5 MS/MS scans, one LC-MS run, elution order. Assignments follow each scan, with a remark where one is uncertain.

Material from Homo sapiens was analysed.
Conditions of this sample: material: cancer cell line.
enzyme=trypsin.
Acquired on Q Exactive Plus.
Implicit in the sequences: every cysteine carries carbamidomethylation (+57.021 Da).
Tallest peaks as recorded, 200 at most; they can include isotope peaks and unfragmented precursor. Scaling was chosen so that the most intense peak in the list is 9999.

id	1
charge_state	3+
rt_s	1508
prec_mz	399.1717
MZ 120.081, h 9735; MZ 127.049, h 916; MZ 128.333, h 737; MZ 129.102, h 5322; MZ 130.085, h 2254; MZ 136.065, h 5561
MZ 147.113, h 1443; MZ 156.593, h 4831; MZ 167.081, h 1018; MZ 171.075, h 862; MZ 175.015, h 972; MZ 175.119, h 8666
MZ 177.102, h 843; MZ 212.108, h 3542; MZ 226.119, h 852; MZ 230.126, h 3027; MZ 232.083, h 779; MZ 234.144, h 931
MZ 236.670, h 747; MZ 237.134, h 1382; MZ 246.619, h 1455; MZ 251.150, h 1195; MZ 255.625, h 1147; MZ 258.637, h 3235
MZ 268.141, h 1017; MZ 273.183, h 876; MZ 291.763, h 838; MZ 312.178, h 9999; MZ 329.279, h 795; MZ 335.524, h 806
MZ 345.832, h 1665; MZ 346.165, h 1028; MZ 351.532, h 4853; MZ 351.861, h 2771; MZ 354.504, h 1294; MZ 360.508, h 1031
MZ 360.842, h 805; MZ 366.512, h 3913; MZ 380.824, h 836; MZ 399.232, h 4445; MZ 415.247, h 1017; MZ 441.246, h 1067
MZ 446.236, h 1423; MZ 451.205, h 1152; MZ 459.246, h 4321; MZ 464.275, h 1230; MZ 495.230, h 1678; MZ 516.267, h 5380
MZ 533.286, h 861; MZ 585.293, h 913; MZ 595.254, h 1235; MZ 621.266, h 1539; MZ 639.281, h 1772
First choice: (pyro)-QRTSGS(ph)GFHR
Assignment confidence: uncertain
Other possibilities: (pyro)-QRTS(ph)GSGFHR (uncertain); (pyro)-QRT(ph)SGSGFHR (outside chance)
These differ only in where the modification sits.
Peak identities for the leading candidate: y1 +R = 175.12; y2 +H = 312.18; y2 2+ = 156.59; y3 +F = 459.25; y3 2+ = 230.13; y4 +G = 516.27; y4 2+ = 258.64; b2 +(pyro)-QR = 268.14; y5-H3PO4 = 585.29; b5-H2O = 495.23; b7-H3PO4 = 639.28; precursor-H3PO4 3+ = 366.51; imm. F = 120.08

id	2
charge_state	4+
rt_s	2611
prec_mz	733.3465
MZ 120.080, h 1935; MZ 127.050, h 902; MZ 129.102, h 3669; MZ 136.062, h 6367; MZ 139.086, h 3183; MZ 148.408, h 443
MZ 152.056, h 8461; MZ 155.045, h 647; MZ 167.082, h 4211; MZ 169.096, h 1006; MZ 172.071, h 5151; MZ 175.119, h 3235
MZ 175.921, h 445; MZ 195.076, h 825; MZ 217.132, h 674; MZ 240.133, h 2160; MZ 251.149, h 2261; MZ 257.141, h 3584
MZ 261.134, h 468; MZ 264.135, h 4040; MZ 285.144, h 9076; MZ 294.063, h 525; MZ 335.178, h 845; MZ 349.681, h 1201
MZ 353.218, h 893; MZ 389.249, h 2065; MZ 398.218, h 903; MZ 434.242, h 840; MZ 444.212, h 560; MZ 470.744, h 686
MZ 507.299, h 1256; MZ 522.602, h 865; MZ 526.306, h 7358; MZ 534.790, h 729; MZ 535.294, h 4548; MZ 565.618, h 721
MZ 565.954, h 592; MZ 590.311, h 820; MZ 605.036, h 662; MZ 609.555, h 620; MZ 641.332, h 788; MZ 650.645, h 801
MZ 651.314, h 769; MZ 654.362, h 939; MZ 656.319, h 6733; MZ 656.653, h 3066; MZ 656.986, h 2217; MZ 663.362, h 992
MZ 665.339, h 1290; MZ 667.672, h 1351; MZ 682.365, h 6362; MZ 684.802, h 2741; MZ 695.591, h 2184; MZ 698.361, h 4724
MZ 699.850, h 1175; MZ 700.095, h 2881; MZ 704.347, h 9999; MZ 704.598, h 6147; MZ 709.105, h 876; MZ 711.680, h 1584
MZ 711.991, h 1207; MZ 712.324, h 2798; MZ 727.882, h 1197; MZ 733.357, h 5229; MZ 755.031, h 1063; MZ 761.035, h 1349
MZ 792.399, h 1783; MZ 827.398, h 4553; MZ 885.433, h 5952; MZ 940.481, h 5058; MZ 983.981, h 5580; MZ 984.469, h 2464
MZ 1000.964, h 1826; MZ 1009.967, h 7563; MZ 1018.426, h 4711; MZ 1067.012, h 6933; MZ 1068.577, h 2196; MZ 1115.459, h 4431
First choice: GNLLHFPSS(ph)QGEEEKEKLEGDHTIR
Assignment confidence: uncertain
Other possibilities: GNLLHFPS(ph)SQGEEEKEKLEGDHTIR (uncertain)
These differ only in where the modification sits.
Peak identities for the leading candidate: y1 +R = 175.12; y3 +TI = 389.25; y4 +H = 526.31; y5 +D = 641.33; y6 +G = 698.36; y6 2+ = 349.68; y7 +E = 827.40; y8 +L = 940.48; y8 2+ = 470.74; y9 +K = 1068.58; y9 2+ = 534.79; y11 2+ +KE = 663.36; y12 2+ +E = 727.88; y13 2+ +E = 792.40; y15 2+ +GE = 885.43; b2 +GN = 172.07; b5 +LLH = 535.29; b6 +F = 682.37; y10-H2O 2+ = 590.31; y11-H2O 2+ = 654.36; y17-H3PO4 2+ = 983.98; b2-NH3 = 155.05; b6-NH3 = 665.34; a5 = 507.30; int. LHF = 398.22; imm. F = 120.08

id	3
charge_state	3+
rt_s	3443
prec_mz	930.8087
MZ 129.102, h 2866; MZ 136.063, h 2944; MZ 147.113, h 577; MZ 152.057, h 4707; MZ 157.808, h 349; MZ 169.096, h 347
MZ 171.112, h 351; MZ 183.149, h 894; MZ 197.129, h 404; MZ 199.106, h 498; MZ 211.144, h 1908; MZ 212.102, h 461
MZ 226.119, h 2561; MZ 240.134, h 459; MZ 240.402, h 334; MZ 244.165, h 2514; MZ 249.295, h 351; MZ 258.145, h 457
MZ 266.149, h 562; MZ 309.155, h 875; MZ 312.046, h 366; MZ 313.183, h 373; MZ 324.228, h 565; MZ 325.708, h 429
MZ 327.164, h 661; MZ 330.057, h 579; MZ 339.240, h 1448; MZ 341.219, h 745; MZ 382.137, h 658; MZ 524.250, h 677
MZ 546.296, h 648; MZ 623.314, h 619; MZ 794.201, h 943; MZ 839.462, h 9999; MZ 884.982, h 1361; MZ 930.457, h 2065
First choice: IST(ph)PQTNTVPIKPLIST(ph)PPVSSQPK
Assignment confidence: outside chance
Other possibilities: IST(ph)PQTNTVPIKPLIS(ph)TPPVSSQPK (outside chance); IS(ph)TPQTNTVPIKPLIST(ph)PPVSSQPK (outside chance); IS(ph)TPQTNTVPIKPLIS(ph)TPPVSSQPK (outside chance)
These differ only in where the modification sits.
Peak identities for the leading candidate: y1 +K = 147.11; y2 +P = 244.17; y8 = 839.46; y16 2+ = 884.98; b3 +IST(ph) = 382.14; y1-H2O = 129.10; int. PQT-H2O = 309.16; int. PLI = 324.23; int. PQT = 327.16; int. PIK = 339.24

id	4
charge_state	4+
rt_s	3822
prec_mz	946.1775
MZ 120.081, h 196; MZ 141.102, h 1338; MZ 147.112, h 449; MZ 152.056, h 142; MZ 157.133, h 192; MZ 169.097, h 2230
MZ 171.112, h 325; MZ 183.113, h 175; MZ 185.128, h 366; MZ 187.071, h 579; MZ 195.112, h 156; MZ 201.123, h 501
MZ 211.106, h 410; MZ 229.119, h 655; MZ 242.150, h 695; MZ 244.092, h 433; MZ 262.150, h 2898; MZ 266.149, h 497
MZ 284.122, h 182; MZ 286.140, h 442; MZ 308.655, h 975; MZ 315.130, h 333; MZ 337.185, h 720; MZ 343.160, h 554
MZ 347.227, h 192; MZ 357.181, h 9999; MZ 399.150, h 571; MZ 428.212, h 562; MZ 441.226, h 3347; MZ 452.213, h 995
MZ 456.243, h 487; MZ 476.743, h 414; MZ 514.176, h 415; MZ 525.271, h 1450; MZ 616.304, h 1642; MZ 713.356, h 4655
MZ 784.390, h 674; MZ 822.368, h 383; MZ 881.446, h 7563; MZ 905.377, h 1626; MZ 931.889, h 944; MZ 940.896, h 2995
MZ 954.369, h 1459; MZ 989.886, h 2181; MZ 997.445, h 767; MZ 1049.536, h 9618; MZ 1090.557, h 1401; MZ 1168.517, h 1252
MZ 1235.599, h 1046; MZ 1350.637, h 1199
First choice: APEGDDFLS(ph)LHAESDGEGALQVDLGEPAPAPPAADSR
Assignment confidence: uncertain
Other possibilities: APEGDDFLSLHAES(ph)DGEGALQVDLGEPAPAPPAADSR (uncertain)
These differ only in where the modification sits.
Peak identities for the leading candidate: y2 +SR = 262.15; y6 = 616.30; y6 2+ = 308.66; y7 +P = 713.36; y7 2+ = 357.18; y8 +A = 784.39; y9 +P = 881.45; y9 2+ = 441.23; y10 2+ +A = 476.74; y11 +P = 1049.54; y11 2+ = 525.27; y13 +GE = 1235.60; b2 +AP = 169.10; b18 2+ = 954.37; b19 2+ +A = 989.89; b18-H3PO4 2+ = 905.38; b19-H3PO4 2+ = 940.90; b20-H3PO4 2+ = 997.45; b23-H3PO4 2+ = 1168.52; a2 = 141.10; int. AL-CO = 157.13; int. LG = 171.11; int. AL = 185.13; int. EG = 187.07; int. PP = 195.11; int. DL-CO = 201.12; int. DL = 229.12; int. LQ = 242.15; int. GEG = 244.09; int. PAP = 266.15; int. PEG = 284.12; int. DLG = 286.14; int. GEGA = 315.13; int. PAPA = 337.19; int. QVD = 343.16; int. PEGD = 399.15; int. PPAAD = 452.21; int. LQVD = 456.24; int. PEGDD = 514.18; imm. F = 120.08

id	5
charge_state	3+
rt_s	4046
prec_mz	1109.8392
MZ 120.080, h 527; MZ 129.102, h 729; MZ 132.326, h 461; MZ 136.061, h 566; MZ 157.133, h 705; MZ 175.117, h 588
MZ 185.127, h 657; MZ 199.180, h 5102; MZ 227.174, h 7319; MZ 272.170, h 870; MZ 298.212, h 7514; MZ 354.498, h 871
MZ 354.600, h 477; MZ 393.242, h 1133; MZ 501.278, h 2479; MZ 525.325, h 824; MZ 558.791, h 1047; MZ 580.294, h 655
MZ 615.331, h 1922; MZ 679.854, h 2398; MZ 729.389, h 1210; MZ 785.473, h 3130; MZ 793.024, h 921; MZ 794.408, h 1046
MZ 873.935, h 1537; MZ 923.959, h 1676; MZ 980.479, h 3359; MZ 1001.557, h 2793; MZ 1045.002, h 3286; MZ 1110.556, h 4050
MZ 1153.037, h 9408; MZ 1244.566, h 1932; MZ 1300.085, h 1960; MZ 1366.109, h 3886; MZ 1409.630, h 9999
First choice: LLALS(ph)NESDSEENVCEVELDTDLFPRPR
Assignment confidence: uncertain
Other possibilities: LLALSNES(ph)DSEENVCEVELDTDLFPRPR (outside chance)
These differ only in where the modification sits.
Peak identities for the leading candidate: y1 +R = 175.12; y2 +P = 272.17; y4 +PR = 525.33; y6 +LF = 785.47; y6 2+ = 393.24; y8 +TD = 1001.56; y8 2+ = 501.28; y9 2+ +D = 558.79; y10 2+ +L = 615.33; y11 2+ +E = 679.85; y12 2+ +V = 729.39; y16 2+ = 980.48; y17 2+ +E = 1045.00; y19 2+ +SE = 1153.04; b2 +LL = 227.17; b3 +A = 298.21; a2 = 199.18; int. LA-CO = 157.13; int. LA = 185.13; imm. F = 120.08